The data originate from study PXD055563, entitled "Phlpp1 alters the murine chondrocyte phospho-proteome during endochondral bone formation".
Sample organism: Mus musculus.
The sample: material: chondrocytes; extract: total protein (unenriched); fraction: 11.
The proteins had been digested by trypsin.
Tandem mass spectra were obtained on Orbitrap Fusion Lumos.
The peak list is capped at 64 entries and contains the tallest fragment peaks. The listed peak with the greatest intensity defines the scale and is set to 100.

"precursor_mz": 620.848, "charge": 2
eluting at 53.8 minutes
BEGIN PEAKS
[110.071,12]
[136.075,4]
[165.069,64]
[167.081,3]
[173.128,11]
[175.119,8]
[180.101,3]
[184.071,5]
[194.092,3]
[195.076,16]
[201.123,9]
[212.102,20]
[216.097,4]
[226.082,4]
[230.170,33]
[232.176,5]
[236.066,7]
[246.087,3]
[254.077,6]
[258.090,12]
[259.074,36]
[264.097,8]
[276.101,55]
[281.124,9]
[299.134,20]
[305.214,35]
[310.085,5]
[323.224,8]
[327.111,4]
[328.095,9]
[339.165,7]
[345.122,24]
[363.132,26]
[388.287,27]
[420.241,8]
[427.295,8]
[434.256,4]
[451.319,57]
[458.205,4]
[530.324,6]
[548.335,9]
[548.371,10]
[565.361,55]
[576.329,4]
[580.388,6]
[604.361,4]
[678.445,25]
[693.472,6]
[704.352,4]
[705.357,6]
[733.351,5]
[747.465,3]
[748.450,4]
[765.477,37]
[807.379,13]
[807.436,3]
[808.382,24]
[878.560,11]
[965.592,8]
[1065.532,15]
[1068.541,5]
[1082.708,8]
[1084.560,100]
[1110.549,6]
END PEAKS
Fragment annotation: 451.319 y1+ +K[+304.2071], 565.361 y2+ +N, 678.445 y3+ +L, 765.477 y4+ +S, 878.560 y5+ +L, 965.592 y6+ +S, 276.101 b2+ +M[+15.9949]Q, 363.132 b3+ +S, 548.335 y2-NH3+, 747.465 y4-H2O+, 748.450 y4-NH3+, 212.102 b2-CH4SO+, 258.090 b2-H2O+, 259.074 b2-NH3+, 299.134 b3-CH4SO+, 345.122 b3-H2O+, 458.205 b4-H2O+, 305.214 intact tag
Suggested sequence: M[+15.9949]QSLSLNK[+304.2071]
Estimated confidence: high
Modifications: oxidation on M1 and a TMTpro tag on K8; Formula: C46[13C]7H94N12[15N]2O17S; Theoretical neutral mass: 1239.6818 Da; Matched intensity: 46%; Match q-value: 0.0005; Order not shown by the fragments: M1-Q2